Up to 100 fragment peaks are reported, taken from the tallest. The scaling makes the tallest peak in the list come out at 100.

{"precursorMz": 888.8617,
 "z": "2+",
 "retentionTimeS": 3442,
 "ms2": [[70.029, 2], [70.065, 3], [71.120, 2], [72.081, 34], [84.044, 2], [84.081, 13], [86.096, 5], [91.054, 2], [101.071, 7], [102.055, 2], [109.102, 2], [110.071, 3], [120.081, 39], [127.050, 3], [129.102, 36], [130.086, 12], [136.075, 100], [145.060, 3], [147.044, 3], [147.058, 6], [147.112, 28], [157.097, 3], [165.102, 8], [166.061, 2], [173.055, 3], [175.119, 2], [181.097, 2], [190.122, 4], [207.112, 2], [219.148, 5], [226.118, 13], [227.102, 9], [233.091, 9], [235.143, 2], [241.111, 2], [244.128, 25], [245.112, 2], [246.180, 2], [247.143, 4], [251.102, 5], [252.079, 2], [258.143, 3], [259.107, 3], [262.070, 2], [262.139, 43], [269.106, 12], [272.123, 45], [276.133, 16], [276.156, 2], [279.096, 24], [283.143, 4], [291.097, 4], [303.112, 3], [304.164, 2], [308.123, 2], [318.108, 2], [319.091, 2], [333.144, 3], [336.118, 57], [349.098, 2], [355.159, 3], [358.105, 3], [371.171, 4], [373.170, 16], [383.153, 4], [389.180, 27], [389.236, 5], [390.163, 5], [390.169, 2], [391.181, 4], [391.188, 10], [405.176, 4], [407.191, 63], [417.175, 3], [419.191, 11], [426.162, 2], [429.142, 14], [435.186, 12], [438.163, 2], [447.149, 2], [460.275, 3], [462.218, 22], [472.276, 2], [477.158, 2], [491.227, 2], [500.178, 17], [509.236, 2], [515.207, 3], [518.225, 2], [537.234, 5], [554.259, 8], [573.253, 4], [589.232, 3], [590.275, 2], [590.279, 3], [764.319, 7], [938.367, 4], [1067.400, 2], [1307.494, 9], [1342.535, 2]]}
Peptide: YN[Deamidated]GVFQEC[Propionamide]C[Propionamide]QAEDK
Certainty: very strong
Mods: deamidation on N2, propionamide on C8 and propionamide on C9; Error: -2.4 ppm; Bonds covered: 11 of 13; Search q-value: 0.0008; From protein: Albumin (ALB, P02769); Residues: 184-197; Organism: Bos taurus; Order taken from the database: Y1-N2, F5-Q6
Annotated peaks: 136.075: immonium Y, 407.191: a4, 336.118: b3, 272.123: int N[Deamidated]GV, 262.139: y2, 120.081: immonium F, 129.102: y1-18, 72.081: immonium V, 147.112: y1, 244.128: y2-18, 279.096: b2, 462.218: y4, 276.133: int FQ, 373.170: y3-18, 84.081: immonium K-17, 435.186: b4, 130.086: y1-17, 419.191: int N[Deamidated]GVF, 101.071: immonium Q, 764.319: y6, 219.148: int VF-28, 251.102: a2, 938.367: y7, 247.143: int VF, 391.181: y3, 405.176: int FQE, 573.253: y5-17, 589.232: y9-18(2+), 173.055: int N[Deamidated]G, 157.097: int GV, 303.112: int C[Propionamide]Q, 417.175: b4-18, 590.279: y5, 145.060: int N[Deamidated]G-28, 318.108: b3-18, 1067.400: y8, 245.112: y2-17, 308.123: a3, 102.055: immonium E, 84.044: immonium E-18, 319.091: b3-17, 1342.535: y10, 477.158: int C[Propionamide]C[Propionamide]Q, 262.070: b2-17, 304.164: int GVF, 349.098: int C[Propionamide]C[Propionamide]

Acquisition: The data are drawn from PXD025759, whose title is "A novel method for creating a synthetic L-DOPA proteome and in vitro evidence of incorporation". Organism of origin: Homo sapiens. Protein digestion was performed with trypsin. The mass spectrometer used for acquisition was Q Exactive.